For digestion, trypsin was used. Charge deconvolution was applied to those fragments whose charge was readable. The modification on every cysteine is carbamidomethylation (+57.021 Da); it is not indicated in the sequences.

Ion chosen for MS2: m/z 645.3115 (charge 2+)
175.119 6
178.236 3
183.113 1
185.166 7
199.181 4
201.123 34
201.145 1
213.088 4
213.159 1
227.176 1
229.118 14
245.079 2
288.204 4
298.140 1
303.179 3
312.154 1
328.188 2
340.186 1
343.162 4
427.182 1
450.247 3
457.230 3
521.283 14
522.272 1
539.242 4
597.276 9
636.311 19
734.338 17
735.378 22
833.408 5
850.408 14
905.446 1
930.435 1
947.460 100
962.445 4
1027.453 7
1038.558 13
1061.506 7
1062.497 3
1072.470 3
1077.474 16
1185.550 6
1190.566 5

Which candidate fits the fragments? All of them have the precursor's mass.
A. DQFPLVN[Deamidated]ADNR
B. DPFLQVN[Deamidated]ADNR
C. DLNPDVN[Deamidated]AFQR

Option C.

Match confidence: 0.99
Peak identities: 175.12 -> y1, 303.18 -> y2, 450.25 -> y3, 521.28 -> y4, 636.31 -> y5, 735.38 -> y6, 850.41 -> y7, 947.46 -> y8, 1061.51 -> y9, 229.12 -> b2, 343.16 -> b3, 930.44 -> y8-NH3, 201.12 -> a2, 213.09 -> PD internal, 312.15 -> PDV internal, 427.18 -> PDVN[Deamidated] internal